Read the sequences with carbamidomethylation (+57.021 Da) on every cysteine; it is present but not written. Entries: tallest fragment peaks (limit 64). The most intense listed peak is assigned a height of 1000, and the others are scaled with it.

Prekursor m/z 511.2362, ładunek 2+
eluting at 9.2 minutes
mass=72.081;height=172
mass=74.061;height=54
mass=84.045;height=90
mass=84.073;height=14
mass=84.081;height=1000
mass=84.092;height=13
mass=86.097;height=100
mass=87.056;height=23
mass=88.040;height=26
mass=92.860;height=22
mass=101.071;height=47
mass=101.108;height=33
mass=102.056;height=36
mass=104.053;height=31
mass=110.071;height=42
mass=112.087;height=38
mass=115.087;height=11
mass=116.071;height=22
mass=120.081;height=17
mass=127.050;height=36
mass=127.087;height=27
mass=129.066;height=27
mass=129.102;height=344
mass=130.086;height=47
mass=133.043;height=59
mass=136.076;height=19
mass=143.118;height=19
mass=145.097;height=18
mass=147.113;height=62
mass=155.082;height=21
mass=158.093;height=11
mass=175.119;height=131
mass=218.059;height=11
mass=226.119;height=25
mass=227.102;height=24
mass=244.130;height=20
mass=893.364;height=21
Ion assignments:
72.081 → immonium V
84.045 → immonium E-H2O
84.081 → immonium K-NH3
88.040 → immonium D
101.108 → a1
102.056 → immonium E
104.053 → immonium M
112.087 → immonium R-NH3
158.093 → y1-NH3
175.119 → y1
226.119 → b2-H2O
227.102 → b2-NH3
244.130 → b2
893.364 → y7
Ranked matches: {"KDVDEMER": 0.90}
Modifications: none
Molecular formula: C40H68N12O17S
Mass error: +3.2 ppm
Explained intensity: 61%
Cleavages seen: 3 of 7
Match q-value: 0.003
Observed mass: 1020.458 Da

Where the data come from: Urea lysis with sonication, reduction/alkylation, two-step trypsin digestion, high-pH reverse-phase fractionation pooled into four fractions; nanoLC (EASY-nLC 1000) C18 gradient, NSI, Q Exactive Plus data-dependent MS/MS (top 20). Recorded for this sample: organism: bioreactor microbial community (Methylocystis, Pseudoxanthomonas, Meiothermus); treatment: methane with selenate as electron acceptor. The protease here was trypsin. Instrument used: Q Exactive Plus. Fragmentation used: HCD.